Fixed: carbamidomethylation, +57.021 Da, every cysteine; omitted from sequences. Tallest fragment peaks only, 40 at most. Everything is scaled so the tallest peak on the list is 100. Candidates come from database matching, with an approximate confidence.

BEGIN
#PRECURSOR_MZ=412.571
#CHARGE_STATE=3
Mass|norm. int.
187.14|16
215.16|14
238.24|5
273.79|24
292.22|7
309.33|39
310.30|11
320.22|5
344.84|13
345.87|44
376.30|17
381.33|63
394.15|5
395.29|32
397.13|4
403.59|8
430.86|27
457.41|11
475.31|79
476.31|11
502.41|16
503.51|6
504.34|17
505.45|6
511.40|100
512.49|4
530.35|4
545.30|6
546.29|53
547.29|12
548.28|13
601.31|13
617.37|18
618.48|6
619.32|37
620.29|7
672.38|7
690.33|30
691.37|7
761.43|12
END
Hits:
  TIYGLAAAVQTK, 0.99
Modified residues: none
Theoretical neutral mass: 1234.6921 Da
Share of listed intensity explained: 86%
Backbone bonds with an ion: 7 of 11
Observed mass: 1234.691 Da
Residues the ladder does not order: T1-I2, Y3-L5, Q10-T11
Fragment ions:
ion	m/z
y3	376.30
y4	475.31
y4++	238.24
y5	546.29
y5++	273.79
y6	617.37
y6++	309.33
y7++	344.84
y10++	511.40
b2	215.16
b5	548.28
b6	619.32
b7	690.33
b7++	345.87
b8	761.43
b8++	381.33
b9++	430.86
b11++	545.30
y10-H2O++	502.41
b5-H2O	530.35
b6-H2O	601.31
b7-H2O	672.38
a2	187.14
y4 isotope	476.31
y5 isotope	547.29
y6 isotope	618.48
b6 isotope	620.29
b7 isotope	691.37

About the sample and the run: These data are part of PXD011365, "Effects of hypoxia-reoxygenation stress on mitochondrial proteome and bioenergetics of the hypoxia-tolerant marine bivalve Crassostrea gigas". The sample analysed here came from Magallana gigas. Experimental condition: material: gill mitochondria; extract: phosphoprotein-enriched mitochondrial proteins. The peptides result from digestion with trypsin. Fragment m/z values are accurate only to about 0.5.